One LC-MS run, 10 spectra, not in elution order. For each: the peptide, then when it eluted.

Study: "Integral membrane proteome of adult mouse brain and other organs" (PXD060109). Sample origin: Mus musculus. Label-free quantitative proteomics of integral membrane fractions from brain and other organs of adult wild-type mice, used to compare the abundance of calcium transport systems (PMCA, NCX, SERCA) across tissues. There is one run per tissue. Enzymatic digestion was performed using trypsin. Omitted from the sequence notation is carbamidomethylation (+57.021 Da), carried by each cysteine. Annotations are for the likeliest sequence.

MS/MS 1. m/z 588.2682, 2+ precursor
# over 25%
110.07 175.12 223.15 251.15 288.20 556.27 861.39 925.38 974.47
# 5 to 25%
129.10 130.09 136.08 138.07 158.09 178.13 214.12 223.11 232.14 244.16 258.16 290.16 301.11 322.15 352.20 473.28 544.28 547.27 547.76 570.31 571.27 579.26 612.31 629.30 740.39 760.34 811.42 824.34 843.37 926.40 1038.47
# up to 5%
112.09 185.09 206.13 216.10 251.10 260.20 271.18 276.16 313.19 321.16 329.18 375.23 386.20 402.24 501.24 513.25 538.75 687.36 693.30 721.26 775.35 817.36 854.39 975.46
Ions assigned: 175.12 y1+ +R; 322.15 y2+ +M(ox); 693.30 y5+ +QNE; 824.34 y6+ +M; 925.38 y7+ +T; 1038.47 y8+ +L; 251.15 b2+ +HL; 352.20 b3+ +T; 854.39 b7+; 158.09 y1-NH3+; 258.16 y2-CH4SO+; 501.24 y4-CH4SO+; 629.30 y5-CH4SO+; 760.34 y6-CH4SO+; 861.39 y7-CH4SO+; 974.47 y8-CH4SO+; 223.15 a2+; 556.27 prec-CH4SO++; 579.26 prec-H2O++; 110.07 Imm-H; 112.09 Imm-R-NH3
Best match: HLTMQNEM(ox)R
Assignment confidence: 0.98
Eluted at 27.5 min

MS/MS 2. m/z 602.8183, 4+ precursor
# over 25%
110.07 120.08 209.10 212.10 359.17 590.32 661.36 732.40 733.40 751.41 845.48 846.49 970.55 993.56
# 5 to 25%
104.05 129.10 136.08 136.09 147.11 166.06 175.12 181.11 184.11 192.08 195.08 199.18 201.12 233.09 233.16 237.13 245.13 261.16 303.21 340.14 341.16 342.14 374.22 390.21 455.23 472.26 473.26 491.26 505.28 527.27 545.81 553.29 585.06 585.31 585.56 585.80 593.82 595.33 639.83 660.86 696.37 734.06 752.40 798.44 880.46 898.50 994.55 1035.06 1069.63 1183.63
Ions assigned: 147.11 y1+ +K; 303.21 y2+ +R; 505.28 y4+ +SD; 751.41 y6+ +FV; 880.46 y7+ +E; 798.44 y13++; 898.50 y15++ +TV; 970.55 y17++ +GS; 1035.06 y18++ +E; 734.06 y19+++ +M; 585.06 y20++++ +H; 209.10 b2+ +AH; 340.14 b3+ +M; 639.83 b12++; 696.37 b13++ +L; 553.29 b15+++ +HE; 129.10 y1-H2O+; 733.40 y6-H2O+; 181.11 a2+; 590.32 PLLHE internal; 104.05 Imm-M; 110.07 Imm-H; 120.08 Imm-F
Best match: AHMEGSTVVRPLLHEFVSDRK
Assignment confidence: 0.99
Eluted at 87.1 min

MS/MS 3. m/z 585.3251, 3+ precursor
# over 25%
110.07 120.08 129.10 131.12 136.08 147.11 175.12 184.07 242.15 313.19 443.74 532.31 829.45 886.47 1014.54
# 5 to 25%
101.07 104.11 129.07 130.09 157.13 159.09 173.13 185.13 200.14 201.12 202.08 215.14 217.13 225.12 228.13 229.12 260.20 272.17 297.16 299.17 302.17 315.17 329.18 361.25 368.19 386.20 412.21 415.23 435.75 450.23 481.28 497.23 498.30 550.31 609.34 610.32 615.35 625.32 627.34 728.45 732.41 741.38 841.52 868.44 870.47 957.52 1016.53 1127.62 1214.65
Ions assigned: 147.11 y1+ +K; 260.20 y2+ +I; 361.25 y3+ +T; 498.30 y4+ +H; 732.41 y6+ +FS; 829.45 y7+ +P; 415.23 y7++; 886.47 y8+ +G; 443.74 y8++; 957.52 y9+ +A; 1014.54 y10+ +G; 1127.62 y11+ +L; 1214.65 y12+ +S; 242.15 b2+ +IQ; 313.19 b3+ +A; 627.34 b6+ +LNS; 129.10 y1-H2O+; 130.09 y1-NH3+; 481.28 y4-NH3+; 225.12 b2-NH3+; 609.34 b6-H2O+; 610.32 b6-NH3+; 129.07 GA internal; 157.13 AL-CO internal; 173.13 SL-CO internal; 184.07 NS-H2O internal; 185.13 AL internal; 200.14 LN-CO internal; 201.12 SL internal; 202.08 NS internal; 215.14 TI internal; 228.13 LN internal; 297.16 LNS-H2O internal; 299.17 ALN internal; 315.17 LNS internal; 329.18 SLGA internal; 386.20 ALNS internal; 101.07 Imm-Q; 110.07 Imm-H; 120.08 Imm-F
Best match: IQALNSLGAGPFSHTIK
Assignment confidence: 0.99
Eluted at 96.8 min

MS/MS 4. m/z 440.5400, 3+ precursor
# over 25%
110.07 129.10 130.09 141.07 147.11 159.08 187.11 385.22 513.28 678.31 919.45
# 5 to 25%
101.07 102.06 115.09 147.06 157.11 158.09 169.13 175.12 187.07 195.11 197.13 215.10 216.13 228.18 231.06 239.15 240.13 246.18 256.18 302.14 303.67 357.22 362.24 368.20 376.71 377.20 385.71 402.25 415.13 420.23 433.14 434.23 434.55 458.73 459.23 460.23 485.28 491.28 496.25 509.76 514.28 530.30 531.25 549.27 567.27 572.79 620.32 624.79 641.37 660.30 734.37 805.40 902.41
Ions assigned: 147.11 y1+ +K; 362.24 y3+ +SK; 491.28 y4+ +E; 620.32 y5+ +E; 734.37 y6+ +N; 805.40 y7+ +A; 919.45 y8+ +N; 460.23 y8++; 509.76 y9++ +V; 567.27 y10++ +D; 624.79 y11++ +D; 187.07 b2+ +AD; 129.10 y1-H2O+; 130.09 y1-NH3+; 902.41 y8-NH3+; 159.08 a2+; 102.06 Imm-E
Best match: ADDVNANEESKK
Assignment confidence: 0.99
Eluted at 16.3 min

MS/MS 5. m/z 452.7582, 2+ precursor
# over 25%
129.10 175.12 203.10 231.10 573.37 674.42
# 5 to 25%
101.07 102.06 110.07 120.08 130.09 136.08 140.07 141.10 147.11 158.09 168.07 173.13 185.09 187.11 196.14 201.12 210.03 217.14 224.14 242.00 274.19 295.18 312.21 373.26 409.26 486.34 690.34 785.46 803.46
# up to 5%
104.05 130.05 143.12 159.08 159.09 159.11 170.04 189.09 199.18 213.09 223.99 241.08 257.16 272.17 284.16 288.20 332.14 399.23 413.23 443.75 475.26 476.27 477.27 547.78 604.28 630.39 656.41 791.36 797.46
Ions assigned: 175.12 y1+ +R; 274.19 y2+ +V; 373.26 y3+ +V; 486.34 y4+ +L; 573.37 y5+ +S; 674.42 y6+ +T; 803.46 y7+ +E; 231.10 b2+ +TE; 332.14 b3+ +T; 158.09 y1-NH3+; 257.16 y2-NH3+; 656.41 y6-H2O+; 785.46 y7-H2O+; 213.09 b2-H2O+; 203.10 a2+; 443.75 prec-H2O++; 173.13 SL-CO internal; 189.09 TS internal; 201.12 SL internal; 102.06 Imm-E
Best match: TETSLVVR
Assignment confidence: 0.99
Eluted at 46.9 min

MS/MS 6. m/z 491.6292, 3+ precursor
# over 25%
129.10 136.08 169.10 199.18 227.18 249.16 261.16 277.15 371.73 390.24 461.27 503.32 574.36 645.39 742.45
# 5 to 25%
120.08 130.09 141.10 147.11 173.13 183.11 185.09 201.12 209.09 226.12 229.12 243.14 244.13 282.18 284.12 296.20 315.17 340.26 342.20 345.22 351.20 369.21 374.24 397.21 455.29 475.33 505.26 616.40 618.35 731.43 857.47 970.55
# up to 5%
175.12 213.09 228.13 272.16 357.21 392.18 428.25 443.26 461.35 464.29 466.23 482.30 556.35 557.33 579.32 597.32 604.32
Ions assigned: 147.11 y1+ +K; 261.16 y2+ +N; 374.24 y3+ +I; 461.27 y4+ +S; 574.36 y5+ +I; 645.39 y6+ +A; 742.45 y7+ +P; 371.73 y7++; 857.47 y8+ +D; 970.55 y9+ +L; 277.15 b2+ +YI; 390.24 b3+ +I; 503.32 b4+ +I; 616.40 b5+ +L; 731.43 b6+ +D; 129.10 y1-H2O+; 130.09 y1-NH3+; 243.14 y2-H2O+; 244.13 y2-NH3+; 357.21 y3-NH3+; 443.26 y4-H2O+; 557.33 y5-NH3+; 249.16 a2+; 475.33 a4+; 141.10 PA-CO internal; 169.10 PA internal; 173.13 IS-CO internal; 183.11 IS-H2O internal; 185.09 DP-CO internal; 199.18 II-CO internal; 201.12 IS internal; 213.09 DP internal; 227.18 II internal; 228.13 IN internal; 229.12 LD internal; 272.16 AIS internal; 282.18 PAI internal; 284.12 DPA internal; 315.17 SIN internal; 340.26 III internal; 342.20 ILD internal; 369.21 PAIS internal; 397.21 LDPA internal; 428.25 ISIN internal; 455.29 IILD internal; 482.30 PAISI internal; 136.08 Imm-Y
Best match: YIIILDPAISINK
Assignment confidence: 0.99
Eluted at 125.8 min

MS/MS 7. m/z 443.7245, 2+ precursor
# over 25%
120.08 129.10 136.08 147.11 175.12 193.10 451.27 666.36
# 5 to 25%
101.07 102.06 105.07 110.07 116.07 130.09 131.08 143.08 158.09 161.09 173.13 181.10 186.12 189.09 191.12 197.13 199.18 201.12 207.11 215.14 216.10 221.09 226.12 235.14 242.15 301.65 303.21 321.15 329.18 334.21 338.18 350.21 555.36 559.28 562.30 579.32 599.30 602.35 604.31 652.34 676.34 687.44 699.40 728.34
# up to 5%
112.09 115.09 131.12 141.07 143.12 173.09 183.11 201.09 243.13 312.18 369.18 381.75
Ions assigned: 175.12 y1+ +R; 338.18 y2+ +Y; 451.27 y3+ +I; 579.32 y4+ +Q; 666.36 y5+ +S; 221.09 b2+ +GY; 158.09 y1-NH3+; 321.15 y2-NH3+; 562.30 y4-NH3+; 193.10 a2+; 216.10 SQ internal; 242.15 QI internal; 329.18 SQI internal; 101.07 Imm-Q; 112.09 Imm-R-NH3; 136.08 Imm-Y
Best match: GYSQIYR
Assignment confidence: 0.99
Eluted at 47.4 min

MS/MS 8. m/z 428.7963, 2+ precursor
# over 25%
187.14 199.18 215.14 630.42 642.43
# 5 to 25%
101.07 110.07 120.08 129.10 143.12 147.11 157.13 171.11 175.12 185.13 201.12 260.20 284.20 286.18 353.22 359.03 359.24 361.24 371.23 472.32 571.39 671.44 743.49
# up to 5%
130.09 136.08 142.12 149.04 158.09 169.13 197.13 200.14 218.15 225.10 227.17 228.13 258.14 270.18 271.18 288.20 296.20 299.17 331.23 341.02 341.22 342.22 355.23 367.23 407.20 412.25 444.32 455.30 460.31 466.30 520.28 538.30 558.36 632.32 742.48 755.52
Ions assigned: 147.11 y1+ +K; 260.20 y2+ +L; 361.24 y3+ +T; 460.31 y4+ +V; 630.42 y6+ +GI; 743.49 y7+ +I; 227.17 b2+ +LI; 284.20 b3+ +G; 129.10 y1-H2O+; 130.09 y1-NH3+; 199.18 a2+
Best match: LIGIVTLK
Assignment confidence: 0.99
Looks chimeric with: TLAVLALR [z=2] - 175.12 y1+; 215.14 b2+; 286.18 b3+; 288.20 y2+; 359.24 y3+; 472.32 y4+; 571.39 y5+; 642.43 y6+; 755.52 y7+
Eluted at 92.0 min

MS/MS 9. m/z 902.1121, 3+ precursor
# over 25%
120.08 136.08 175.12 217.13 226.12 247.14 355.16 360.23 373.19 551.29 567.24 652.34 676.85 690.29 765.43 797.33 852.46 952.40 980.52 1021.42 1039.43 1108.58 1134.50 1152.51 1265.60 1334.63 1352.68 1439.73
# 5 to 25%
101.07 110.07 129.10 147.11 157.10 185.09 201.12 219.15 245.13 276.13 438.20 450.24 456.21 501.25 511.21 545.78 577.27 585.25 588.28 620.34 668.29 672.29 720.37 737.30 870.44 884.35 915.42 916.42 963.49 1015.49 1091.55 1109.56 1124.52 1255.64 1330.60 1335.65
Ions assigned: 175.12 y1+ +R; 450.24 y3+ +FQ; 551.29 y4+ +T; 652.34 y5+ +T; 765.43 y6+ +L; 852.46 y7+ +S; 980.52 y8+ +Q; 1108.58 y9+ +Q; 1255.64 y10+ +F; 1352.68 y11+ +P; 676.85 y11++; 1439.73 y12+ +S; 720.37 y12++; 577.27 b4+; 737.30 b5+ +C; 952.40 b7+ +SQ; 1039.43 b8+ +S; 1152.51 b9+ +L; 1265.60 b10+ +I; 963.49 y8-NH3+; 1091.55 y9-NH3+; 545.78 y9-H2O++; 1335.65 y11-NH3+; 1021.42 b8-H2O+; 511.21 b8-H2O++; 1134.50 b9-H2O+; 1334.63 b11-H2O+; 1124.52 a9+; 157.10 SP-CO internal; 185.09 SP internal; 201.12 SL internal; 217.13 PF-CO internal; 245.13 PF internal; 276.13 FQ internal; 373.19 PFQ internal; 501.25 PFQQ internal; 588.28 PFQQS internal; 101.07 Imm-Q; 110.07 Imm-H; 120.08 Imm-F; 136.08 Imm-Y
Best match: YYLHCSQSLISPFQQSLTTFQR
Assignment confidence: 0.99
Eluted at 122.5 min

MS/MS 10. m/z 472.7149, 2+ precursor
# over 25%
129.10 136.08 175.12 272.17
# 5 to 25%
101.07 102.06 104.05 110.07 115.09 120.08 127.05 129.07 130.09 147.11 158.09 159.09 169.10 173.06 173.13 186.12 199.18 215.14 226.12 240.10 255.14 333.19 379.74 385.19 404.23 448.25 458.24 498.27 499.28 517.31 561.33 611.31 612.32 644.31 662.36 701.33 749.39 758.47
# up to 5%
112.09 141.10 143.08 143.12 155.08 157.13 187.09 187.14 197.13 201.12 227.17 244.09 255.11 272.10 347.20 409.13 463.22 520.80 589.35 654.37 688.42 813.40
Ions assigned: 175.12 y1+ +R; 272.17 y2+ +P; 458.24 y4+ +AD; 644.31 y5+ +W; 701.33 y6+ +G; 173.06 b2+ +GD; 244.09 b3+ +A; 158.09 y1-NH3+; 255.14 y2-NH3+; 112.09 Imm-R-NH3; 159.09 Imm-W
Best match: GDAGWADPR
Assignment confidence: 0.99
Eluted at 49.8 min